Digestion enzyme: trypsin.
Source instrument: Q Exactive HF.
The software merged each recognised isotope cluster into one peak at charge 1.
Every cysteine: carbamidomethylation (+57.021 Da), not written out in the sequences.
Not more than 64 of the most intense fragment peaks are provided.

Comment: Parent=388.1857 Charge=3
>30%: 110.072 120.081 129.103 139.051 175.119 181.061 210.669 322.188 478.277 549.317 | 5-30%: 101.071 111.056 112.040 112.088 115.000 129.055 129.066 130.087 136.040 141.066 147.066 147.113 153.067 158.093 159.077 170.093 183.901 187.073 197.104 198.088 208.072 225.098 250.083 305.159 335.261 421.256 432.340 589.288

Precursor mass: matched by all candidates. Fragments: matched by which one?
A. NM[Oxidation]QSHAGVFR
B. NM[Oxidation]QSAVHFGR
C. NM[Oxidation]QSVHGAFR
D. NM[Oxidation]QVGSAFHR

Choice A (NM[Oxidation]QSHAGVFR). Series b and y, matched ions: 5 for A, 1 for B, 2 for C and 1 for D.

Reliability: 99%
Fragment assignments: imm. Q at 101.071, imm. H at 110.072, imm. R-NH3 at 112.088, imm. F at 120.081, internal-AG at 129.066, y(1)-NH3 at 158.093, y(1) at 175.119, internal-SH-CO at 197.104, b(2)-CH4SO at 198.088, internal-SH at 225.098, y(2)-NH3 at 305.159, y(2) at 322.188, y(3) at 421.256, y(4) at 478.277, y(5) at 549.317